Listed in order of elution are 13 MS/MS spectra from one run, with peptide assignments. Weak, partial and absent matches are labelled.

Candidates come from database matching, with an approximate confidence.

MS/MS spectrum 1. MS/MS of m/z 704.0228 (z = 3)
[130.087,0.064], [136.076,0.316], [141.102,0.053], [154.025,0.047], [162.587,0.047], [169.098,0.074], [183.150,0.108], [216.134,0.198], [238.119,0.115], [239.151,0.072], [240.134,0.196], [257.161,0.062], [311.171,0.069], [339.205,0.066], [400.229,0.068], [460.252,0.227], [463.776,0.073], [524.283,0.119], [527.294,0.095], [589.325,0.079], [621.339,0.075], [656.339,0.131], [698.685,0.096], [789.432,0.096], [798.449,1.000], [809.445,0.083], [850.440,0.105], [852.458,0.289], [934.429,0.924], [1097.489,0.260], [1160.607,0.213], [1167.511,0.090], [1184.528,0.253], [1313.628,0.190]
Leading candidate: VRVD[+57.0215]EYDYSKPIQGQQK
ID confidence: outside chance, 15%
Alternative assignments: [+57.0215]-VRVDEYDYSKPIQGQQK - outside chance, 15%
The doubt is over which residue is modified.
Annotated peaks, assuming the first:
  130.087 y_1-NH3
  136.076 immonium Y
  216.134 internal-SK
  239.151 b_2-NH3
  257.161 y_2-H2O
  339.205 internal-PIQ
  460.252 y_4
  463.776 y_8++
  524.283 internal-PIQGQ
  527.294 b_4
  656.339 b_5
  798.449 y_7
  934.429 b_7
  1097.489 b_8
  1184.528 b_9

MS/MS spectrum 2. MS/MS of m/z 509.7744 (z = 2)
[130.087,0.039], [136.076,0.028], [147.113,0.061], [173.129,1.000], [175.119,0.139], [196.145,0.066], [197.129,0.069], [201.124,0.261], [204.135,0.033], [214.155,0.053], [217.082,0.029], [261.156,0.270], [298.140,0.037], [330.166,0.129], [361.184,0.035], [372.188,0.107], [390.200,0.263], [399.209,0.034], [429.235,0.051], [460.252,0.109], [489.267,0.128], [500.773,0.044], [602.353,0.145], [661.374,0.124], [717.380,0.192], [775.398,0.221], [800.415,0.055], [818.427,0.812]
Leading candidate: TVTDLVEGGK
ID confidence: secure, 99%
Alternative assignments: n/a
Annotated peaks:
  130.087 y_1-NH3
  147.113 y_1
  173.129 a_2
  201.124 b_2
  204.135 y_2
  217.082 internal-TD
  261.156 y_3
  330.166 internal-TDL
  372.188 y_4-H2O
  390.200 y_4
  429.235 internal-VTDL
  489.267 y_5
  500.773 p-H2O++
  602.353 y_6
  717.380 y_7
  800.415 y_8-H2O
  818.427 y_8

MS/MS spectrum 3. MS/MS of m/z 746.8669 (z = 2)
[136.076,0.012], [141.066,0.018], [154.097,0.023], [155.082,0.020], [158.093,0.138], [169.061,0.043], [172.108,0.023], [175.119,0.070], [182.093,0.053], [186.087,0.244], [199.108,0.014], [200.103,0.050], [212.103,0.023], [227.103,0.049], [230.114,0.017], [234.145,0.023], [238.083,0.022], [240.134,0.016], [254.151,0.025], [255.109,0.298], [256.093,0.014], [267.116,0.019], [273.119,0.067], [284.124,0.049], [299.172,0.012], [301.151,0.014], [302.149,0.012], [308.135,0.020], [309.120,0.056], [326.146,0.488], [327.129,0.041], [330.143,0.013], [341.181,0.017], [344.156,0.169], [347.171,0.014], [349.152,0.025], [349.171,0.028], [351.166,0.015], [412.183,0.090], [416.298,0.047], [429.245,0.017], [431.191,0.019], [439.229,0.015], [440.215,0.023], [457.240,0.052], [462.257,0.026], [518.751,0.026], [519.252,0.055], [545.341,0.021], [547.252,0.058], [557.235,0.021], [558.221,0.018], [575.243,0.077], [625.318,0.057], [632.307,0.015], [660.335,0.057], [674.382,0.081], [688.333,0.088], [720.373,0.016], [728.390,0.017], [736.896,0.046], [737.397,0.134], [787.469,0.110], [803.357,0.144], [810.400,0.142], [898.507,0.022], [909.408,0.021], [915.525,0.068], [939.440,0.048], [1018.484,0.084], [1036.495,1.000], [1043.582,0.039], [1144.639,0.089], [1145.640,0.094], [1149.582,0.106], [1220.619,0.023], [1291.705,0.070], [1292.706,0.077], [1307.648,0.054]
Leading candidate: NASAIPEGQYIDSK
ID confidence: secure, 99%
Alternative assignments: n/a
Annotated peaks:
  136.076 immonium Y
  158.093 a_2
  169.061 b_2-NH3
  186.087 b_2
  199.108 internal-PE-CO
  212.103 internal-ASA-H2O
  227.103 internal-PE
  230.114 internal-ASA
  234.145 y_2
  255.109 b_3-H2O
  256.093 b_3-NH3
  273.119 b_3
  284.124 internal-PEG
  326.146 b_4-H2O
  327.129 b_4-NH3
  344.156 b_4
  349.152 internal-GQY
  349.171 y_3
  412.183 internal-PEGQ
  429.245 a_5
  439.229 b_5-H2O
  440.215 b_5-NH3
  457.240 b_5
  462.257 y_4
  518.751 y_9++
  575.243 internal-PEGQY
  625.318 y_5
  688.333 internal-PEGQYI
  810.400 y_7
  939.440 y_8
  1018.484 y_9-H2O
  1036.495 y_9
  1149.582 y_10
  1220.619 y_11
  1307.648 y_12

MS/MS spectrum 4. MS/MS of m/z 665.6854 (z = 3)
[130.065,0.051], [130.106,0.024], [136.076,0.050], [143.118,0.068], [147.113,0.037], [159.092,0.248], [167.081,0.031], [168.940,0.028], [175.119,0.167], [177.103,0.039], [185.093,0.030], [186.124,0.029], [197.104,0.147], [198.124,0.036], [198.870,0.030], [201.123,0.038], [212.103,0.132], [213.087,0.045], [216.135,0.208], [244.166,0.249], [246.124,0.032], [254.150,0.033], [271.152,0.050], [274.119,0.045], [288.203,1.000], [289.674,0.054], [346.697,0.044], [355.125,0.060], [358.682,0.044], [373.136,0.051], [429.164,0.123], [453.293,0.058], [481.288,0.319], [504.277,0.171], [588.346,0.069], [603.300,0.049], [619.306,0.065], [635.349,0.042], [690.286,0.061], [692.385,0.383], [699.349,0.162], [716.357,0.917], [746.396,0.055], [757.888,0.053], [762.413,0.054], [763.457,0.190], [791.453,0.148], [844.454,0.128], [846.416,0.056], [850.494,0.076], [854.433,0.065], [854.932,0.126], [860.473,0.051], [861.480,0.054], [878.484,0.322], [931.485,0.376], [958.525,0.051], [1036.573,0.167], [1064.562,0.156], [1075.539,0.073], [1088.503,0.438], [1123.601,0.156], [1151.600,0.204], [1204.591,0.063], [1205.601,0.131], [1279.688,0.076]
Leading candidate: [+57.0215]-GRPIPNVSWSKPDTDLR
ID confidence: favoured, 65%
Alternative assignments: n/a
Annotated peaks:
  159.092 immonium W
  175.119 y_1
  185.093 internal-PD-CO
  198.124 internal-SK-H2O
  212.103 internal-PN
  213.087 internal-PD
  216.135 internal-SK
  246.124 internal-SW-CO
  271.152 b_2
  274.119 internal-SW
  288.203 y_2
  289.674 b_5++
  346.697 b_6++
  358.682 y_6++
  429.164 internal-PDTD
  453.293 a_4
  481.288 b_4
  504.277 y_4
  619.306 y_5
  692.385 b_6
  716.357 y_6
  746.396 b_13++
  757.888 y_13++
  763.457 a_7
  791.453 b_7
  844.454 y_7
  850.494 a_8
  854.433 b_15++
  854.932 b_15++ isotope
  860.473 b_8-H2O
  861.480 b_8-H2O isotope
  878.484 b_8
  931.485 y_8
  1036.573 a_9
  1064.562 b_9
  1123.601 a_10
  1151.600 b_10
  1204.591 y_10
  1279.688 b_11

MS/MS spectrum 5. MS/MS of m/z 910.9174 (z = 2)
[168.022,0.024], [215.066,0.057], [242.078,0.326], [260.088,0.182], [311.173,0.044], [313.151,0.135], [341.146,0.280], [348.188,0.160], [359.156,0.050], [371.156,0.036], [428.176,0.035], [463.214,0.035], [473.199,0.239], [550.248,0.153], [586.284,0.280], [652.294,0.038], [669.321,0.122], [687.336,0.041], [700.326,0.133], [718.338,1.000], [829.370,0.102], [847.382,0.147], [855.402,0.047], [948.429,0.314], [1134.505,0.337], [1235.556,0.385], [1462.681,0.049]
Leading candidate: [+57.0215]-DSVNLTWTEPASDGGSK
ID confidence: favoured, 70%
Alternative assignments: n/a
Annotated peaks:
  242.078 b_2-H2O
  260.088 b_2
  341.146 b_3-H2O
  348.188 y_4
  359.156 b_3
  371.156 internal-PASD
  428.176 internal-PASDG
  463.214 y_5
  473.199 b_4
  550.248 y_6
  586.284 b_5
  669.321 b_6-H2O
  687.336 b_6
  700.326 y_8-H2O
  718.338 y_8
  829.370 y_9-H2O
  847.382 y_9
  855.402 b_7-H2O
  948.429 y_10
  1134.505 y_11
  1235.556 y_12
  1462.681 y_14

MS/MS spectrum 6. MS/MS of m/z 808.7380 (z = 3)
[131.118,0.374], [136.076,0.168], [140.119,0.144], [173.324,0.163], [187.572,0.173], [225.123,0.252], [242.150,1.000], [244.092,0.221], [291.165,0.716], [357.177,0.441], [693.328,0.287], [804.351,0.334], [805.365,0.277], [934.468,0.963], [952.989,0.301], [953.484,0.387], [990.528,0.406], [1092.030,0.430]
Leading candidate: LQDYTGVEKDEVILQC[+57.0215]EISK[+57.0215]
ID confidence: outside chance, 20%
Alternative assignments: LQDYTGVEKDEVILQC[+57.0215]E[+57.0215]ISK - outside chance, 15%
The doubt is over which residue is modified.
Annotated peaks, assuming the first:
  136.076 immonium Y
  225.123 b_2-NH3
  242.150 b_2
  244.092 internal-QD
  291.165 y_2
  357.177 b_3
  693.328 y_5
  804.351 y_6-NH3
  934.468 y_7
  952.989 y_16++
  953.484 y_16++ isotope
  1092.030 y_18++

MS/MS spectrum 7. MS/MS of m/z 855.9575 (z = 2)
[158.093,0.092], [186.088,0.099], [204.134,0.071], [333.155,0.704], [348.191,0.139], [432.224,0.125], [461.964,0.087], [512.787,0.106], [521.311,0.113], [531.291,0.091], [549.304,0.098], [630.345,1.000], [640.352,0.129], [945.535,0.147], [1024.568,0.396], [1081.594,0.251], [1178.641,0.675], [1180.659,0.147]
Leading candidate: NAFVTPGPPSIPE[+57.0215]VTK
ID confidence: outside chance, 20%
Alternative assignments: NAFVTPGPPSIPEVTK[+57.0215] - outside chance, 20%
The doubt is over which residue is modified.
Annotated peaks, assuming the first:
  158.093 a_2
  186.088 b_2
  333.155 b_3
  348.191 internal-FVT
  432.224 b_4
  512.787 y_9++
  549.304 internal-PGPPSI
  630.345 y_5
  640.352 y_12++
  1024.568 y_9
  1081.594 y_10

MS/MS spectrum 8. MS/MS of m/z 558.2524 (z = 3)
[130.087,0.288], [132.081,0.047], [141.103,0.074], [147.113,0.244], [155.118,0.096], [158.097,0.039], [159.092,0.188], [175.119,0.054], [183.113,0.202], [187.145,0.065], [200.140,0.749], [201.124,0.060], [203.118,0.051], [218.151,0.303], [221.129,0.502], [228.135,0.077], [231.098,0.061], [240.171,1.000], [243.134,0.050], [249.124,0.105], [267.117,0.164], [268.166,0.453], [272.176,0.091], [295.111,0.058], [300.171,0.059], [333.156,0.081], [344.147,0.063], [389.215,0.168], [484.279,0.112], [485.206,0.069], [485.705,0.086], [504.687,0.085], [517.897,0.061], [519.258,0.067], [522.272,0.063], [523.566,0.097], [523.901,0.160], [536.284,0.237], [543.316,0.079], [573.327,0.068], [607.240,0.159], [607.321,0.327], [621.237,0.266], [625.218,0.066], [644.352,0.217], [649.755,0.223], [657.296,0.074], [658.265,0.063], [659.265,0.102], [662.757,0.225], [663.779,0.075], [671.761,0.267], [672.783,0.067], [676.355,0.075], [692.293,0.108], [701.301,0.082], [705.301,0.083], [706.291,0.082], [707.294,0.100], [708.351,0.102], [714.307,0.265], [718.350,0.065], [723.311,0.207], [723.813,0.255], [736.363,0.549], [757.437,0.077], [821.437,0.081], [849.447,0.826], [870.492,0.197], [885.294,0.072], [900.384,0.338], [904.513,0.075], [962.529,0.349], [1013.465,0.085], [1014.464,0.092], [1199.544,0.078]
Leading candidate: NLTEEMAGLDETIAK plus a calcium ion in place of two protons (+37.947 Da), site not determined
ID confidence: uncertain, 40%
Alternative assignments: n/a
Annotated peaks:
  130.087 y_1-NH3
  147.113 y_1
  200.140 a_2
  201.124 y_2-NH3
  218.151 y_2
  228.135 b_2
  543.316 y_5-H2O
  625.218 b_5
  663.779 y_12-H2O++
  672.783 y_12++
  676.355 y_6
  714.307 y_13-H2O++
  723.311 y_13++
  723.813 y_13++ isotope

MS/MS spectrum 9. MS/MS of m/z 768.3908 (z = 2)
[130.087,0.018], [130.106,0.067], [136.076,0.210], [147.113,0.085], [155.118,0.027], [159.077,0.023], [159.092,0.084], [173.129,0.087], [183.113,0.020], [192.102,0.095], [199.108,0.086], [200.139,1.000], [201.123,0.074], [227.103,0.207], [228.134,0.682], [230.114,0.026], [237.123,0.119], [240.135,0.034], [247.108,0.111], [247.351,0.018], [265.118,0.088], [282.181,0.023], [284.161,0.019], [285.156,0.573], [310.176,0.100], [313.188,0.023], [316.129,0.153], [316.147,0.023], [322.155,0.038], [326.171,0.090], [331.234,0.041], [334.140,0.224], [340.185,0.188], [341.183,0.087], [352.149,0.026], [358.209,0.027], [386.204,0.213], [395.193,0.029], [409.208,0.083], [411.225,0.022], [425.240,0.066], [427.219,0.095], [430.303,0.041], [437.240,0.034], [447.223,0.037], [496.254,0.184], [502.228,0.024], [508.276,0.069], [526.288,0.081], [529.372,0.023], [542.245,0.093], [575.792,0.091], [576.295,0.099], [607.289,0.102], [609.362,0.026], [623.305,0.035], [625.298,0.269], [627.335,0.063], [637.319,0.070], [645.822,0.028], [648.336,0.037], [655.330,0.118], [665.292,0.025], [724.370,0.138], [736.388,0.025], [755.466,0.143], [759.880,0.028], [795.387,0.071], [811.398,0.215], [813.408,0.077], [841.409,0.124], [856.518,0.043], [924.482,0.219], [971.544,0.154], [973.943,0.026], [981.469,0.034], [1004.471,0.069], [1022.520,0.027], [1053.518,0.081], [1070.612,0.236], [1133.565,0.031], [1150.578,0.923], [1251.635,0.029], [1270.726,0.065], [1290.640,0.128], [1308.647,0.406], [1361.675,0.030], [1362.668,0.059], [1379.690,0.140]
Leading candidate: [+57.0215]-VAGTPELSVEWYK
ID confidence: favoured, 75%
Alternative assignments: n/a
Annotated peaks:
  130.087 y_1-NH3
  136.076 immonium Y
  147.113 y_1
  159.077 internal-GT
  159.092 immonium W
  173.129 internal-LS-CO
  183.113 internal-LS-H2O
  199.108 internal-TP
  200.139 a_2
  201.123 internal-LS
  227.103 internal-PE
  228.134 b_2
  230.114 internal-AGT
  285.156 b_3
  310.176 y_2
  316.129 internal-EW
  340.185 internal-PEL
  358.209 a_4
  386.204 b_4
  427.219 internal-PELS
  496.254 y_3
  502.228 internal-SVEW
  526.288 internal-PELSV
  575.792 y_9++
  576.295 y_9++ isotope
  607.289 y_4-H2O
  625.298 y_4
  645.822 y_11-H2O++
  655.330 internal-PELSVE
  724.370 y_5
  759.880 p-NH3++
  811.398 y_6
  924.482 y_7
  1022.520 b_10-H2O
  1053.518 y_8
  1150.578 y_9
  1251.635 y_10
  1290.640 y_11-H2O
  1308.647 y_11
  1361.675 y_12-H2O
  1362.668 y_12-NH3
  1379.690 y_12

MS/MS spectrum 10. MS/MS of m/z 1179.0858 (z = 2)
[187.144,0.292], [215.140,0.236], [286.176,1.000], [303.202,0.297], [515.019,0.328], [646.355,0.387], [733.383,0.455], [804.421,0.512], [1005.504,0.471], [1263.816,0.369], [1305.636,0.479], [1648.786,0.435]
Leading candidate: TLAYLFSGAQTAEAEASSGGAAK[+27.9949]K
ID confidence: outside chance, 35%
Alternative assignments: n/a
Annotated peaks:
  187.144 a_2
  215.140 b_2
  286.176 b_3
  303.202 y_2
  646.355 y_7
  733.383 y_8
  804.421 y_9
  1305.636 y_14
  1648.786 y_18

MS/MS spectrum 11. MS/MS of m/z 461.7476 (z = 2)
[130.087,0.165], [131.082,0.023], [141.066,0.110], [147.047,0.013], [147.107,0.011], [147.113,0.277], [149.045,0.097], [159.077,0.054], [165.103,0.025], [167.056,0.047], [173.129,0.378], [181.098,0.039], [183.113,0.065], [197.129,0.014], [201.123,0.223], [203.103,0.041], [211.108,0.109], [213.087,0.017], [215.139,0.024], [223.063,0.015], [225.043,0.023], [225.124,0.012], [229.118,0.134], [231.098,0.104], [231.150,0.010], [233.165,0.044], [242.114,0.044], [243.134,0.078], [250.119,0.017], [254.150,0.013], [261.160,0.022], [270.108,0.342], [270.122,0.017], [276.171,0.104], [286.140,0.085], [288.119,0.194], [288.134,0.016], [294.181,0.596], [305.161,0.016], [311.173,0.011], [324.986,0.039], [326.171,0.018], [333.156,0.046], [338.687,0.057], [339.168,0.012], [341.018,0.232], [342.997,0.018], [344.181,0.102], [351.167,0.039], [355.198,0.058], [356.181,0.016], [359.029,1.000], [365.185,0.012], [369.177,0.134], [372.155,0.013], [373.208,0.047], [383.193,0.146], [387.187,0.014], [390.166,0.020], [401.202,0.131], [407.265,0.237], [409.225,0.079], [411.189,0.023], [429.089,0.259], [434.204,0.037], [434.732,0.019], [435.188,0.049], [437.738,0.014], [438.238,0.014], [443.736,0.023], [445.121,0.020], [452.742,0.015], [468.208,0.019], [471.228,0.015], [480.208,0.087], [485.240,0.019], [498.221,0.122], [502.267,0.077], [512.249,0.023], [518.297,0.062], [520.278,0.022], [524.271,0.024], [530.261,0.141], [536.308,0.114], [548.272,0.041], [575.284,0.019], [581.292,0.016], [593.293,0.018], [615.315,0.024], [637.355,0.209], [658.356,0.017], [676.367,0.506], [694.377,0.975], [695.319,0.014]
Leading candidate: [+27.9949]-SLGTELFK
ID confidence: probable, 85%
Alternative assignments: n/a
Annotated peaks:
  130.087 y_1-NH3
  131.082 internal-GT-CO
  141.066 internal-GT-H2O
  147.113 y_1
  159.077 internal-GT
  201.123 a_2
  203.103 internal-TE-CO
  211.108 b_2-H2O
  213.087 internal-TE-H2O
  215.139 internal-EL-CO
  225.124 internal-EL-H2O
  229.118 b_2
  231.098 internal-TE
  233.165 internal-LF-CO
  243.134 internal-EL
  261.160 internal-LF
  270.108 internal-GTE-H2O
  276.171 y_2-H2O
  286.140 b_3
  288.119 internal-GTE
  294.181 y_2
  326.171 internal-TEL-H2O
  338.687 y_6-H2O++
  344.181 internal-TEL
  369.177 b_4-H2O
  387.187 b_4
  401.202 internal-LGTE
  407.265 y_3
  452.742 p-H2O++
  498.221 b_5-H2O
  518.297 y_4-H2O
  536.308 y_4
  637.355 y_5
  676.367 y_6-H2O
  694.377 y_6

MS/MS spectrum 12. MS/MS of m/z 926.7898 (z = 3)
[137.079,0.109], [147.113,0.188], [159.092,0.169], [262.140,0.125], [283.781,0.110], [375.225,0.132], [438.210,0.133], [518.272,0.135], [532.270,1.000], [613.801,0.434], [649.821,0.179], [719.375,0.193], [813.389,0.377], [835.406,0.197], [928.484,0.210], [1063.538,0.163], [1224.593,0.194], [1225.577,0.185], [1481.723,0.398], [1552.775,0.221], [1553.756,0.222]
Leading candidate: [+57.0215]-AEAHFSLIHYAGTVDYNITGWLDK
ID confidence: outside chance, 25%
Alternative assignments: AEAH[+57.0215]FSLIHYAGTVDYNITGWLDK - outside chance, 10%
The doubt is over which residue is modified.
Annotated peaks, assuming the first:
  147.113 y_1
  159.092 immonium W
  262.140 y_2
  375.225 y_3
  532.270 b_9++
  613.801 b_10++
  719.375 y_6
  813.389 b_7
  835.406 b_15++
  928.484 y_8-H2O
  1063.538 b_9
  1224.593 y_10
  1481.723 y_13
  1552.775 y_14

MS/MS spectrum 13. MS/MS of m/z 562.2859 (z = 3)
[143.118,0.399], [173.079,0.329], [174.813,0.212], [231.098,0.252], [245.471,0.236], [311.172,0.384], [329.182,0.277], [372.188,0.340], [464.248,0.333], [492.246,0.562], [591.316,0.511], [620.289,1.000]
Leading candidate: [+57.0215]-ITGYVVDFLTEENK
ID confidence: uncertain, 40%
Alternative assignments: n/a
Annotated peaks:
  143.118 a_1
  231.098 internal-TE
  311.172 b_3-H2O
  329.182 b_3
  372.188 y_3-H2O
  464.248 a_4
  492.246 b_4
  591.316 b_5
  620.289 y_5

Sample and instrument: The sample is from Mus musculus. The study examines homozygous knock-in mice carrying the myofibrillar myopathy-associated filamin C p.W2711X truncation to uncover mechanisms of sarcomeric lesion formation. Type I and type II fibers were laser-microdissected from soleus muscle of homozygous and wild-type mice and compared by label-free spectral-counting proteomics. Recorded for this sample: material: soleus muscle fiber sarcoplasm, laser-microdissected; extract: tryptic digest. The peptides result from digestion with trypsin. MS instrument: Q Exactive.